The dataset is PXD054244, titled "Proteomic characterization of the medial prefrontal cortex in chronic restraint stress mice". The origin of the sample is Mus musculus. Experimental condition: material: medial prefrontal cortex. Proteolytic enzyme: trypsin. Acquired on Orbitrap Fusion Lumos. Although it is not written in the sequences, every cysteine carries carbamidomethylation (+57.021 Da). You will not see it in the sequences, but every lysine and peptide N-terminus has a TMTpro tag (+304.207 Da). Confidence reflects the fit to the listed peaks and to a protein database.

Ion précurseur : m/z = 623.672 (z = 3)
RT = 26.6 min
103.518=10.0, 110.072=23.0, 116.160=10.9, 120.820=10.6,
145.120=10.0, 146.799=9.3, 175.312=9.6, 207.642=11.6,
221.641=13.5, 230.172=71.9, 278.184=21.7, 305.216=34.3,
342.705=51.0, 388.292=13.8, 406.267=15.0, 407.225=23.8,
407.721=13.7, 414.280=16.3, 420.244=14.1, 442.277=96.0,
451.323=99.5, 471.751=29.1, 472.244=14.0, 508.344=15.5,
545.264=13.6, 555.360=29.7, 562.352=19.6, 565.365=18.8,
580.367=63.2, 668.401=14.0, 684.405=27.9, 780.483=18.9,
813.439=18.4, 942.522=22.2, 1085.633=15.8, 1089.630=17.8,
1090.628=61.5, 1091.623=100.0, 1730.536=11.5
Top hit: HLEEEM[Oxidation]SLEK - high
Mods: oxidation on M6 | Intensity explained: 55% | Backbone bonds with an ion: 8 of 9 | Protein: Synaptojanin-1 (Synj1, Q8CHC4) | Position in protein: 976-985 | Organism: Mus musculus | Residues whose order the peaks leave open: S7-L8
Fragment annotation: 451.32 = y1, 442.28 = b1, 580.37 = y2, 342.71 = b3^2, 305.22 = intact tag, 555.36 = b2, 471.75 = b5^2, 684.41 = b3, 407.23 = b4^2, 110.07 = H immonium, 278.18 = b2^2, 562.35 = y2-H2O, 780.48 = y4, 813.44 = b4, 414.28 = a1, 545.26 = b6^2, 221.64 = b1^2